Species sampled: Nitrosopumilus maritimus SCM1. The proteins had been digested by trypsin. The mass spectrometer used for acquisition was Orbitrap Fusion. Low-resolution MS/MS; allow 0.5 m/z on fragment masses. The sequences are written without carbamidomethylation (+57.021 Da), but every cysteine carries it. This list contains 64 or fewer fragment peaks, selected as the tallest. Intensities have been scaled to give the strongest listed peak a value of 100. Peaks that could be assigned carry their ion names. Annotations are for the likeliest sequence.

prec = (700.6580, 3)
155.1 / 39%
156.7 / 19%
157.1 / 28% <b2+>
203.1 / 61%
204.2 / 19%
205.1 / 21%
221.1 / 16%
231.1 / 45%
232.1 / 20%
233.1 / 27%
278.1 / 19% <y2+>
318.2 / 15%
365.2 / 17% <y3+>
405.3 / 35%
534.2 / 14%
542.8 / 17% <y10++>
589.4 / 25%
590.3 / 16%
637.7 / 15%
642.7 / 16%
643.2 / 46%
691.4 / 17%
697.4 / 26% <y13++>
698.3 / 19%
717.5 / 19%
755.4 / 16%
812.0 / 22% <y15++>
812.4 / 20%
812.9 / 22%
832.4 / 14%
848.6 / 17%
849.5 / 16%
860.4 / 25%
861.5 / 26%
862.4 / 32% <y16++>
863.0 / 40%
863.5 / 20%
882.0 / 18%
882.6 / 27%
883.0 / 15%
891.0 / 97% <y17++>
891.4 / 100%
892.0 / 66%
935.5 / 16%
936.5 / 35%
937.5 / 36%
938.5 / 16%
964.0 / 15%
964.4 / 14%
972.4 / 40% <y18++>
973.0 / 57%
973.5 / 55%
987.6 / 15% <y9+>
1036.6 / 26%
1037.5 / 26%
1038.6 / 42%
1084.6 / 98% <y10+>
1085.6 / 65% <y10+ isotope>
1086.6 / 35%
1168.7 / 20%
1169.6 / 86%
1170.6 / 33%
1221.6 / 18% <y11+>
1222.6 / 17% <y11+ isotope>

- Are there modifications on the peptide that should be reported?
  No reportable modification.

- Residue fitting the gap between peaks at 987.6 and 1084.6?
  Observed 97.0, residue mass 97.1, matched to proline (P).

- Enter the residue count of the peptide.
  20 residues in total.

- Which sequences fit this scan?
  GVYGTNDTAHPGVAYTMSMK, secure

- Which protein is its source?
  Sulfate adenylyltransferase (sat, A9A541), residues 125 to 144.

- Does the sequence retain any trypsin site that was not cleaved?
  It has none.